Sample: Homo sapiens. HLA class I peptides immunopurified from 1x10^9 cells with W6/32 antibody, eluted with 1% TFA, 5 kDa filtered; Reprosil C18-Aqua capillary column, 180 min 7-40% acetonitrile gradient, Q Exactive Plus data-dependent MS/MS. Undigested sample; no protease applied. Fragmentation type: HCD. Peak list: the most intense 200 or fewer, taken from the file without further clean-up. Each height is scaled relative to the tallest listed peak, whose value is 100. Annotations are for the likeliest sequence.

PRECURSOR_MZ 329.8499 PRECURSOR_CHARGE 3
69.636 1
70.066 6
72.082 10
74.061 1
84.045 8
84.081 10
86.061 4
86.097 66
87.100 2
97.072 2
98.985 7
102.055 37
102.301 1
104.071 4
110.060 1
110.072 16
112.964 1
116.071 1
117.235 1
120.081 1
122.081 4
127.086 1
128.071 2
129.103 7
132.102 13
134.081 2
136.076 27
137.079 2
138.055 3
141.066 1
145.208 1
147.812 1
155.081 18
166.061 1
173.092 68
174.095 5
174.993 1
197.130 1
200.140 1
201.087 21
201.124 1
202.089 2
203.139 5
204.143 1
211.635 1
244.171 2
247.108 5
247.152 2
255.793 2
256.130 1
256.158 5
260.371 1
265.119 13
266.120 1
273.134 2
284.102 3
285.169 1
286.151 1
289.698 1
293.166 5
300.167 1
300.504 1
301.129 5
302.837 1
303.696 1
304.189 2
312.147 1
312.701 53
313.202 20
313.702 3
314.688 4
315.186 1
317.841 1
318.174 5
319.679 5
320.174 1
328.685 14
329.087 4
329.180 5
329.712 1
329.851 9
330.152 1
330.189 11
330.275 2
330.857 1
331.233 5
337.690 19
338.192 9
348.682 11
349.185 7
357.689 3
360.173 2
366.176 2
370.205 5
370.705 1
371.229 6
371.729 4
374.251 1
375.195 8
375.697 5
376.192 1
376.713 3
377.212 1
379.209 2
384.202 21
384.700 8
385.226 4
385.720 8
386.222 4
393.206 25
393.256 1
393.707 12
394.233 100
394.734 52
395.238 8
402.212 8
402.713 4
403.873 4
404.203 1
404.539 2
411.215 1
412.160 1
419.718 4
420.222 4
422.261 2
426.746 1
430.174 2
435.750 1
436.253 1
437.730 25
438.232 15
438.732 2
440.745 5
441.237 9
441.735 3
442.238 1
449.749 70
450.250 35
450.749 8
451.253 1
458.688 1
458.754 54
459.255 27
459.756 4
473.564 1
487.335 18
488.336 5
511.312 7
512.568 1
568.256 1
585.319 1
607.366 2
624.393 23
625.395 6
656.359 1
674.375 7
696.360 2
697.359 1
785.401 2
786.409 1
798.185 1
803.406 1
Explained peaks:
| m/z | ion |
|---|---|
| 132.10 | y1 +L |
| 203.14 | y2 +A |
| 487.34 | y4 +RK |
| 244.17 | y4^2+ |
| 624.39 | y5 +H |
| 312.70 | y5^2+ |
| 394.23 | y6^2+ +Y |
| 458.75 | y7^2+ +E |
| 201.09 | b2 +AE |
| 785.40 | b6 |
| 393.21 | b6^2+ |
| 607.37 | y5-NH3 |
| 304.19 | y5-NH3^2+ |
| 385.72 | y6-NH3^2+ |
| 449.75 | y7-H2O^2+ |
| 384.20 | b6-H2O^2+ |
| 419.72 | b7-H2O^2+ |
| 173.09 | a2 |
| 329.85 | precursor^3+ |
| 200.14 | internal-KA |
| 273.13 | internal-YH-CO |
| 301.13 | internal-YH |
| 412.16 | internal-EYH-H2O |
| 422.26 | internal-HRK |
| 430.17 | internal-EYH |
| 84.05 | imm E-H2O |
| 84.08 | imm K-NH3 |
| 86.10 | imm L/I |
| 102.06 | imm E |
| 110.07 | imm H |
| 136.08 | imm Y |
| 87.10 | imm L/I isotope |
| 137.08 | imm Y isotope |
| 174.10 | a2 isotope |
| 202.09 | b2 isotope |
| 204.14 | y2 isotope |
| 313.20 | y5^2+ isotope |
| 313.70 | y5^2+ 2nd isotope |
| 384.70 | b6-H2O^2+ isotope |
| 386.22 | y6-NH3^2+ isotope |
| 393.71 | b6^2+ isotope |
| 394.73 | y6^2+ isotope |
| 395.24 | y6^2+ 2nd isotope |
| 450.25 | y7-H2O^2+ isotope |
| 450.75 | y7-H2O^2+ 2nd isotope |
| 451.25 | y7-H2O^2+ 3rd isotope |
| 459.26 | y7^2+ isotope |
| 459.76 | y7^2+ 2nd isotope |
| 488.34 | y4 isotope |
| 625.40 | y5 isotope |
| 786.41 | b6 isotope |
Assignment: AEYHRKAL
How sure: 0.99
Modifications: none | Chemical formula: C44H70N14O12 | Matched intensity: 69% | Backbone bonds with an ion: 6 of 7 | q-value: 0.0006 | Protein: Mortality factor 4-like protein 2 (MORF4L2, Q15014) | Residues: 281-288 | Protein's organism: Homo sapiens | Stretches of unproven order: R5-K6